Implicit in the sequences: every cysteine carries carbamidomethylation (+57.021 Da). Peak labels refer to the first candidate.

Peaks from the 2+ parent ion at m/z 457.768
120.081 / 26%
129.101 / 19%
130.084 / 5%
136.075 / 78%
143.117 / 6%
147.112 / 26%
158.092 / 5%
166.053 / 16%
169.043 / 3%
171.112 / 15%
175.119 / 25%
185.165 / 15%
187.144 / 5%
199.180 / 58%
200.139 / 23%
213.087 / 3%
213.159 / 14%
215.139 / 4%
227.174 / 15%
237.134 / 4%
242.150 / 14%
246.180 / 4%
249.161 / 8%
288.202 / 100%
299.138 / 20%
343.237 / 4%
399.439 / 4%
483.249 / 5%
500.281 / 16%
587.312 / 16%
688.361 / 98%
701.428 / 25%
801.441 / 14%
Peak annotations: 175.12 (y1 +R) | 288.20 (y2 +L) | 688.36 (y6) | 801.44 (y7 +L) | 227.17 (b2 +LL) | 158.09 (y1-17) | 199.18 (a2)
Peptide candidates:
* LLSPESLR (70%)
* LLSVETPR (5%)
The fragments do not clearly separate these candidates.
Observed mass: 913.521 Da

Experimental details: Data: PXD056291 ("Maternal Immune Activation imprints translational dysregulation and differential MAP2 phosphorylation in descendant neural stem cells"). The biological source of the sample is Mus musculus. Recorded for this sample: material: neural stem cell line from fetal forebrain. Digestion was done with trypsin. The spectra were recorded on Q Exactive.